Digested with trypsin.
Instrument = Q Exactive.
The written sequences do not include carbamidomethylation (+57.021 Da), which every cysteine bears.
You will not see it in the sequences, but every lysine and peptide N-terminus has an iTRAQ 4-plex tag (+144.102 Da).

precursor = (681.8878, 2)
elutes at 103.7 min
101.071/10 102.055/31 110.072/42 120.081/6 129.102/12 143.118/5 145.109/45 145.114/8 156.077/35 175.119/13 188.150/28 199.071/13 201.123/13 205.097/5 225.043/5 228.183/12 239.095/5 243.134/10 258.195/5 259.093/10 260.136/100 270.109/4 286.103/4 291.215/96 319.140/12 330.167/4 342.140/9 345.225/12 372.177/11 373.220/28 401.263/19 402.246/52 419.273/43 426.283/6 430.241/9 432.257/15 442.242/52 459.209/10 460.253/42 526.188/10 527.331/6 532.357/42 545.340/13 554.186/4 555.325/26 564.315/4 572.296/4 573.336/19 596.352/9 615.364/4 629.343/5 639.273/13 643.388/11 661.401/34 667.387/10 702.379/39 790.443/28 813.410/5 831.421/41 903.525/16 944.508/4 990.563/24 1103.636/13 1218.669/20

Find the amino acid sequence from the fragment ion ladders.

The precursor ion (m/z 681.8878, charge 2+) has a neutral mass of 1361.761 Da.

y series read C-terminus first; origin at water plus a proton (19.018):
y1 291.215: +272.197 = K(+144.10)
y2 419.273: +128.058 = Q
y3 532.357: +113.084 = L/I
y4 661.401: +129.044 = E
y5 790.443: +129.042 = E
y6 903.525: +113.082 = L/I
y7 990.563: +87.038 = S
y8 1103.636: +113.073 = L/I
Delta mass, final y ion to intact peptide (MH+): 259.13 = D with the terminal +144.10

b ions in order from the N-terminus, measured from a proton (1.007):
b1 260.136: +259.129 = D with the terminal +144.10
b2 373.220: +113.084 = L/I
b3 460.253: +87.033 = S
b4 573.336: +113.083 = L/I
b5 702.379: +129.043 = E
b6 831.421: +129.042 = E
b7 944.508: +113.087 = L/I
MH+ minus water minus the last b ion: 400.25 = a gap (could be K(+144.10) + Q, in either order)

The sequence assigned to this spectrum is DLSLEEIQK, and its computed mass is 1361.765 Da. These steps cannot tell L from I.

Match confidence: very high
Annotated peaks:
291.215,y1
419.273,y2
532.357,y3
661.401,y4
790.443,y5
903.525,y6
990.563,y7
1103.636,y8
260.136,b1
373.220,b2
460.253,b3
573.336,b4
702.379,b5
831.421,b6
944.508,b7
401.263,y2-18
402.246,y2-17
643.388,y4-18
442.242,b3-18
555.325,b4-18
813.410,b6-18
345.225,a2
432.257,a3
545.340,a4
201.123,internal LS
243.134,internal LE
259.093,internal EE
330.167,internal SLE
372.177,internal LEE
459.209,internal SLEE
101.071,immonium Q
102.055,immonium E
145.109,intact tag